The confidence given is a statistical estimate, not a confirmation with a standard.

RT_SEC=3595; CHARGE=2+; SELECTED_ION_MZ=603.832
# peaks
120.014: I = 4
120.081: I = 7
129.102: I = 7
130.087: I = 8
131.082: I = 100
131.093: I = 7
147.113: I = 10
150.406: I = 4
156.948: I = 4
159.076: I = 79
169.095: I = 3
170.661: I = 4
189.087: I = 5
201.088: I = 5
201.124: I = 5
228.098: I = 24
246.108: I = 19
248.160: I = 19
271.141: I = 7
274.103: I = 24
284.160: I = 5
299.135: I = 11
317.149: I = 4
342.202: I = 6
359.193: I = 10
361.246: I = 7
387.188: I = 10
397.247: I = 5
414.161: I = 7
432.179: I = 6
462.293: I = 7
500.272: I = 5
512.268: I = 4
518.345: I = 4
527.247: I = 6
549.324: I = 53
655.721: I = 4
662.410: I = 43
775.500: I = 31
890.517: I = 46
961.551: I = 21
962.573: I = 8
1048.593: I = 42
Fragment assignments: 147.113 [y1 +K], 248.160 [y2 +T], 361.246 [y3 +I], 462.293 [y4 +T], 549.324 [y5 +S], 662.410 [y6 +I], 775.500 [y7 +L], 890.517 [y8 +D], 961.551 [y9 +A], 1048.593 [y10 +S], 159.076 [b2 +SA], 246.108 [b3 +S], 317.149 [b4 +A], 432.179 [b5 +D], 129.102 [y1-18], 130.087 [y1-17], 228.098 [b3-18], 299.135 [b4-18], 414.161 [b5-18], 527.247 [b6-18], 131.082 [a2], 189.087 [int ST], 201.124 [int IS], 274.103 [int SAD], 342.202 [int DLI], 387.188 [int SADL]
Putative IDs:
  SASADLISTITK, probability 99%
Modified residues: none; Share of listed intensity explained: 87%; Bonds covered: 10 of 11; Source protein: Cell wall mannoprotein 1 (AO090011000119, Q2U193); Taxon: Aspergillus oryzae; Cleavage: one end was not made by the enzyme; Residues whose order the peaks leave open: S1-A2

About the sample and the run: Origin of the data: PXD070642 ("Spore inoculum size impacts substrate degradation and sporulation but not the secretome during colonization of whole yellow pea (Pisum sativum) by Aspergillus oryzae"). Species in the dataset: Lathyrus oleraceus and Aspergillus oryzae RIB40. The study asks how spore inoculum size affects solid-state fermentation of whole yellow pea by Aspergillus oryzae, grown for 7 days. Aqueous extracts of colonized peas from different inoculum sizes were compared by secretome proteomics, alongside enzyme assays, colonization, biomass loss and sporulation. The sample: material: aqueous extract of colonized pea; time: 7 days; medium: whole yellow pea (solid-state fermentation). Proteins were digested with trypsin. Mass spectrometer: Orbitrap Exploris 480.